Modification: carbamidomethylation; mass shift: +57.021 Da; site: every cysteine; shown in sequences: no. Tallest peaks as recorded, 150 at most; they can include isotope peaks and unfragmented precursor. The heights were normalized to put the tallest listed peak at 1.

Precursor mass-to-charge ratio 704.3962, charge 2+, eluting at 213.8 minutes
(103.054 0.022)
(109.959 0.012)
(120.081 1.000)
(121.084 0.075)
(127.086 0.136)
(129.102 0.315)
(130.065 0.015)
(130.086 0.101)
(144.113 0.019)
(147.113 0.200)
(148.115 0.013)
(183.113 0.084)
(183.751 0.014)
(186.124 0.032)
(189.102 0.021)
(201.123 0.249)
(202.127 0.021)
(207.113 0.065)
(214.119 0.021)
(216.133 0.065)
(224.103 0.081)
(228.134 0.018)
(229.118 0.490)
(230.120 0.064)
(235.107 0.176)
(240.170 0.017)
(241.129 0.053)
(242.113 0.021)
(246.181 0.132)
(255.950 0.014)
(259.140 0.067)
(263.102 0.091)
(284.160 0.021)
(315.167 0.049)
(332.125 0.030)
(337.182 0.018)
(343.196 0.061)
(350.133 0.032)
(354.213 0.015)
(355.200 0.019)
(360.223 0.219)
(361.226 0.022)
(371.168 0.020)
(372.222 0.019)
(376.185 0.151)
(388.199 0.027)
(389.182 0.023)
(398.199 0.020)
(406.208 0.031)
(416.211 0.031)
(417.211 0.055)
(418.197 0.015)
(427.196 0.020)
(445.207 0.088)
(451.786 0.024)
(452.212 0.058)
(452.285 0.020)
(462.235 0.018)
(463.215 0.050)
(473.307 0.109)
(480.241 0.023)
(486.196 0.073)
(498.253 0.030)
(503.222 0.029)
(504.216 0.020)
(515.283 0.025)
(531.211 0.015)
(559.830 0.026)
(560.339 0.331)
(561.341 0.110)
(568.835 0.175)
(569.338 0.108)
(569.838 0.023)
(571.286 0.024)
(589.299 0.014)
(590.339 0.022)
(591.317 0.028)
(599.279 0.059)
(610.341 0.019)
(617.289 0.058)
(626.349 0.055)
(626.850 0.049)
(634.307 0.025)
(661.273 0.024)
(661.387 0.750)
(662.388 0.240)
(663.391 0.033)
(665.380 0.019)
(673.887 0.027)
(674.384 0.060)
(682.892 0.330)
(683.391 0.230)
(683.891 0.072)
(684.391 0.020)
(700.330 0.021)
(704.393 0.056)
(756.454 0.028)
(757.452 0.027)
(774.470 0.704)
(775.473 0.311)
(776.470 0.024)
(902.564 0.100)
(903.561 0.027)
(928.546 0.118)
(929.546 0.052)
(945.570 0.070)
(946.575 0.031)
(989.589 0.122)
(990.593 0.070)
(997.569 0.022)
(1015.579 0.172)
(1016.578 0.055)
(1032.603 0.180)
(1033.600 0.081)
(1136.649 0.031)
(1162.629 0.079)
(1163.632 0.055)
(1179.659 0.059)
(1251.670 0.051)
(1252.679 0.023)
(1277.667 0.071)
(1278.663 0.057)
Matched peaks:
ion	m/z
y1 +K	147.113
y2 +V	246.181
y3 +N	360.223
y4 +L	473.307
y5 +S	560.339
y6 +T	661.387
y7 +L	774.470
y8 +K(+43.01)	945.570
y9 +S	1032.603
y10^2 +F	590.339
b2 +ID	229.118
b3 +F	376.185
b4 +S	463.215
y1-18	129.102
y1-17	130.086
y3-17	343.196
y7-18	756.454
y8-17	928.546
y9-17	1015.579
y11-17	1277.667
b4-18	445.207
b5-17	617.289
b7-17^2	416.211
a2	201.123
precursor^2	704.393
int NV-28	186.124
int FS-28	207.113
int NV	214.119
int LN	228.134
int FS	235.107
int SK(+43.01)-18	241.129
int SK(+43.01)	259.140
int DF	263.102
int SLN	315.167
int DFS-18	332.125
int DFS	350.133
int SK(+43.01)L-18	354.213
int SK(+43.01)L	372.222
int FSK(+43.01)-18	388.199
int FSK(+43.01)	406.208
imm(F)	120.081
imm(F) iso1	121.084
y1 iso1	148.115
a2 iso1	202.127
b2 iso1	230.120
y3 iso1	361.226
y5 iso1	561.341
y6 iso1	662.388
y6 iso2	663.391
y7-18 iso1	757.452
y7 iso1	775.473
y7 iso2	776.470
y8-17 iso1	929.546
y8 iso1	946.575
y9-17 iso1	1016.578
y9 iso1	1033.600
y11-17 iso1	1278.663
Hits:
* IDFSK(+43.01)LTSLNVK - 0.98
PTMs: carbamylation on K5; Chemical formula: C63H106N16O20; Matched intensity: 71%; Observed mass: 1406.778 Da

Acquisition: Sample from Homo sapiens. Sample conditions: strain: LoVo. The sample was digested using trypsin. Fragmentation by HCD.